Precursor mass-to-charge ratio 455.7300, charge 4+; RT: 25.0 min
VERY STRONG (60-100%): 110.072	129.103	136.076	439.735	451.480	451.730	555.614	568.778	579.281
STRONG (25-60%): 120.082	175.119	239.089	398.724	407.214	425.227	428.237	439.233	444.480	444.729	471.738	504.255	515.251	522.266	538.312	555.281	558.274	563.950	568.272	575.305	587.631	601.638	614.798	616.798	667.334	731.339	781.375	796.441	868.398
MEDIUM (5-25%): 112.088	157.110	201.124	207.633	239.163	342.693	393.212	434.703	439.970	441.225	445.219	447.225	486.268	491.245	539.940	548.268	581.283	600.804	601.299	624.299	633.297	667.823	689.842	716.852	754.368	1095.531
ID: RRELEEETNAFNRR
Posterior probability: 0.90
PTMs: none | Molecular formula: C74H122N28O26 | Precursor error: -9.7 ppm | Backbone bonds with an ion: 11 of 13 | Protein: Septin-8 (SEPTIN8, Q92599) | Residues: 388-401 | Precursor neutral mass: 1818.891 Da | Order not fixed by the main ion series: F11-R13
Peak labels:
y1	175.119
y7++	439.735
y8++	504.255
y9++	568.778
y10++	633.297
y11++	689.842
y12++	754.368
y13+++	555.281
b2++	157.110
b5++	342.693
b6++	407.214
b7++	471.738
b8++	522.266
b9++	579.281
b10++	614.798
y3-NH3	428.237
y4-NH3	575.305
y10-H2O++	624.299
b3-NH3	425.227
b4-NH3	538.312
precursor-NH3++++	451.480
Imm-R-NH3	112.088
Imm-F	120.082
precursor-NH3++++ M+1	451.730
y13+++ M+1	555.614

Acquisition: Organism: Homo sapiens. Proteolysis: trypsin. Precursor fragmentation: HCD.